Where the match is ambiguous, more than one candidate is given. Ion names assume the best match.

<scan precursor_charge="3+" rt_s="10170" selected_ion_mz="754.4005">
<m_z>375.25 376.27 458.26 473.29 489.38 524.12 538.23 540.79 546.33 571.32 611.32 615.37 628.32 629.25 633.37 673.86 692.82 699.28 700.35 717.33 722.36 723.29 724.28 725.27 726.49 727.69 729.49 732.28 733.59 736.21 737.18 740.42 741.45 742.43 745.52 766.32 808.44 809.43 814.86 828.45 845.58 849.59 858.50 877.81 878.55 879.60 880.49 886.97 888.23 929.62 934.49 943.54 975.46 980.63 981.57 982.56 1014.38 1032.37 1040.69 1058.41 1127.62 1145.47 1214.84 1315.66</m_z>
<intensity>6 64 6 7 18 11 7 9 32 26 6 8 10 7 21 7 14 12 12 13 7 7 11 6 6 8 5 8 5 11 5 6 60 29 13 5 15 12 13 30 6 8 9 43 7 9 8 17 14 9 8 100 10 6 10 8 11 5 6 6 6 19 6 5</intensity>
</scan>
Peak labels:
- y1 +K[TMT6plex], 376.27
- y2 +I, 489.38
- y3 +G, 546.33
- y4 +S, 633.37
- y11^2, 717.33
- b2 +[TMT6plex]-DI, 458.26
- b3 +I, 571.32
- b5 +GL, 741.45
- b6 +S, 828.45
- b8 +PD, 1040.69
- b9 +S, 1127.62
- b11^2 +QE, 692.82
- b13^2 +DE, 814.86
- b14^2 +S, 858.50
- b15^2 +G, 886.97
- b16^2 +I, 943.54
- y4-18, 615.37
- y13-18^2, 808.44
- b14-18^2, 849.59
- b15-18^2, 877.81
- b16-18^2, 934.49
- b4 or b10^2, 628.32
- b5+i, 742.43
Call: [TMT6plex]-DIIGLSPDSQEDESGIK[TMT6plex] (confidence 0.99)
Calculated mass: 2260.1840 Da | Precursor error: -1.9 ppm | Matched intensity: 62% | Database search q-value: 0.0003 | Protein match: Acyl-protein thioesterase 1 (Lypla1, P70470) | Location: 74-90 | Organism: Rattus norvegicus | Observed mass: 2260.180 Da | Termini: one end was not made by the enzyme | Stretches of unproven order: D1-I2, G4-L5, P7-D8, Q10-E11, D12-E13

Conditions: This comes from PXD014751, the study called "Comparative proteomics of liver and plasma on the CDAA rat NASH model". Species: Rattus norvegicus. The sample: strain: Han Wistar (RjHan:WI); time: 12 weeks on diet; diet: CDAA and CSAA animals mixed in one TMT plex. Enzyme used for proteolysis: trypsin. Fragmentation by CID; spectra measured on Orbitrap Fusion Lumos. The fragment scans are low resolution (about ±0.5 m/z).